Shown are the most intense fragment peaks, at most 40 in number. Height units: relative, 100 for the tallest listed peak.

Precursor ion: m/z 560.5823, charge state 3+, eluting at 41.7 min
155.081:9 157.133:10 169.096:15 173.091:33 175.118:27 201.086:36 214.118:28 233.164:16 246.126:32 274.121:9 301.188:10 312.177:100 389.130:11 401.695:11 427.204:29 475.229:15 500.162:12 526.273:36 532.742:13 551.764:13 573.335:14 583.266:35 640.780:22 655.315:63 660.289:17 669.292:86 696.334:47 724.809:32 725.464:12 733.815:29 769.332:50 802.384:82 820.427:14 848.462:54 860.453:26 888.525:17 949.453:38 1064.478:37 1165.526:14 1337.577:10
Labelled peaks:
ion	m/z
y2	312.177
y11^2+	669.292
y6	802.384
y5	655.315
y13^2+	769.332
y7	949.453
y8	1064.478
y4	526.273
int AE	201.086
y9^2+	583.266
int AE-CO	173.091
y12-H2O^2+	724.809
y3	427.204
y12^2+	733.815
b3	214.118
y1	175.118
y10^2+	640.780
y11-H2O^2+	660.289
y7^2+	475.229
y9	1165.526
y8^2+	532.742
int GN(+0.98)TD	389.130
y6^2+	401.695
y11	1337.577
Suggested sequence: AAAEGN(+0.98)TDFFEVDHR
Confidence: 99%
Formula: C72H102N20O27
Monoisotopic mass: 1678.7223 Da
Error: +1.6 ppm
Share of listed intensity explained: 73%
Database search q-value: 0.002
Measured neutral mass: 1678.725 Da
Order not fixed by the main ion series: none

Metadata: Organism of origin: Arabidopsis thaliana. Protease: trypsin.